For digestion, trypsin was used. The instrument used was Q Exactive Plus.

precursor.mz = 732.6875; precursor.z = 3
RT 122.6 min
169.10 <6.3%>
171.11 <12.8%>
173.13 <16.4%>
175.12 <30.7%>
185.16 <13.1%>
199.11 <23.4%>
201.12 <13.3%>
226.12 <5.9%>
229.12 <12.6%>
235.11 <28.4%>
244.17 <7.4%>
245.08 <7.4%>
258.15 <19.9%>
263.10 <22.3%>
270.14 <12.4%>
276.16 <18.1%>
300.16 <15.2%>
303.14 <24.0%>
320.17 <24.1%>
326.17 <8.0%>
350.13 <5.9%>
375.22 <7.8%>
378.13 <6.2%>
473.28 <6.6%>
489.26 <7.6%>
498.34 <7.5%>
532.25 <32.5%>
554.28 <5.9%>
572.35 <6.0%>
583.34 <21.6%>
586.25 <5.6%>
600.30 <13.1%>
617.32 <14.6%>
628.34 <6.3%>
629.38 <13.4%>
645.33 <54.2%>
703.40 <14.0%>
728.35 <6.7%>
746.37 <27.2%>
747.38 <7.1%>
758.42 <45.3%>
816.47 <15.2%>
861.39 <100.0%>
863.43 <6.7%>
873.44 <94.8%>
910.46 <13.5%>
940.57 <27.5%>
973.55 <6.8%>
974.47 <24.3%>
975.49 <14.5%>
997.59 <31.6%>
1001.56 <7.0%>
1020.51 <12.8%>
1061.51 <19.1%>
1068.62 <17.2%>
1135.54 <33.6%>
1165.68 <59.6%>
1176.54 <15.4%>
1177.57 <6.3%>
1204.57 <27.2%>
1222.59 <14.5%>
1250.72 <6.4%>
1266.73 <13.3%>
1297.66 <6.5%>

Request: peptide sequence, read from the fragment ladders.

The neutral mass is 2195.041 Da for the 3+ precursor at m/z 732.6875.

y series, C-terminal end first, starting from the mass of water plus a proton (19.018):
y2 276.16: +257.14 = a gap, perhaps E + K, or R + T
y3 375.22: +99.06 = V
y4 489.26: +114.04 = N
y5 617.32: +128.06 = Q
y6 746.37: +129.05 = E
y7 861.39: +115.02 = D
y8 974.47: +113.08 = L/I
y9 1061.51: +87.04 = S
y10 1176.54: +115.03 = D
Subtracting the last y ion from MH+: 1019.51 = an unassigned stretch

b ions, from the N-terminus, starting at a proton (1.007):
b2 320.17: +319.16 = a gap, perhaps R + Y
b4 532.25: +212.08 = a gap, perhaps D + P
b5 645.33: +113.08 = L/I
b6 758.42: +113.09 = L/I
b7 873.44: +115.02 = D
b8 1020.51: +147.07 = F
b9 1135.54: +115.03 = D

Combined: {319.16}{212.08}LLDFDSLDEQNV{257.14}. These steps give only the mass of each gap. L = Leu or Ile.

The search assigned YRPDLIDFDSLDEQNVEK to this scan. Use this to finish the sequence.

YR accounts for the 319.16 gap (calc. 319.164).
PD accounts for the 212.08 gap (calc. 212.080).
EK accounts for the 257.14 gap (calc. 257.138).
Calculated mass 2195.038 Da; observed 2195.041 Da.

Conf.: very strong, 99%
Assignments: 276.16: y2+ | 375.22: y3+ | 489.26: y4+ | 617.32: y5+ | 746.37: y6+ | 861.39: y7+ | 974.47: y8+ | 1061.51: y9+ | 1176.54: y10+ | 320.17: b2+ | 532.25: b4+ | 645.33: b5+ | 758.42: b6+ | 873.44: b7+ | 1020.51: b8+ | 1135.54: b9+ | 258.15: y2-H2O+ | 600.30: y5-NH3+ | 300.16: y5-H2O++ | 728.35: y6-H2O+ | 303.14: b2-NH3+ | 1204.57: b10-H2O+ | 173.13: int SL-CO | 201.12: int SL | 229.12: int DL | 235.11: int DF-CO | 245.08: int DE | 263.10: int DF | 326.17: int PDL | 350.13: int FDS | 378.13: int DFD | 554.28: int PDLID